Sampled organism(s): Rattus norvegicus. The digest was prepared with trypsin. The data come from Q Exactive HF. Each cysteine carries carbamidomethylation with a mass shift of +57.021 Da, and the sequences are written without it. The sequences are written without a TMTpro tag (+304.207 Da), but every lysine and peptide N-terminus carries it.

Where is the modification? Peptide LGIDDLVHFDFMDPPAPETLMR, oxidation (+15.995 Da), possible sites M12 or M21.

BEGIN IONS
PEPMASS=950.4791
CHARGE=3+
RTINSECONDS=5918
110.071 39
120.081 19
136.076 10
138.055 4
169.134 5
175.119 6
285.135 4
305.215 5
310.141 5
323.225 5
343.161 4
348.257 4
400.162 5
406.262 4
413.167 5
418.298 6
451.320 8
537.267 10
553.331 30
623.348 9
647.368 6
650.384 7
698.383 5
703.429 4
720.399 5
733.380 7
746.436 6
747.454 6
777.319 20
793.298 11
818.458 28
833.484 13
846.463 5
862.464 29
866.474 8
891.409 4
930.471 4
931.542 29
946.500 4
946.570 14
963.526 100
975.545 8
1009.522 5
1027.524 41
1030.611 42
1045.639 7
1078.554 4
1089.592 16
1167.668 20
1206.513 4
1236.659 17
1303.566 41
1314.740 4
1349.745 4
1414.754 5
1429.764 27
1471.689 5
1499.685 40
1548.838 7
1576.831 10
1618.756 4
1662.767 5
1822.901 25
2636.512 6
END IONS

The modification is assigned to M21: LGIDDLVHFDFMDPPAPETLM(+15.99)R. Ion evidence (y8 at 930.471, y9 at 1027.524 and b13 at 1822.901) fits M21, not M12.

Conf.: almost certain
Peak labels: 175.119 is y1, 930.471 is y8, 1027.524 is y9, 418.298 is b1, 703.429 is b4, 818.458 is b5, 931.542 is b6, 1030.611 is b7, 1167.668 is b8, 1314.740 is b9, 1429.764 is b10, 1576.831 is b11, 1822.901 is b13, 698.383 is y6-CH4SO, 866.474 is y8-CH4SO, 963.526 is y9-CH4SO, 1009.522 is y9-H2O, 1078.554 is y10-CH4SO, 1471.689 is y13-CH4SO, 1618.756 is y14-CH4SO, 1548.838 is a11, 310.141 is internal-DPP, 400.162 is internal-HFD, 110.071 is immonium H, 120.081 is immonium F, 305.215 is whole tag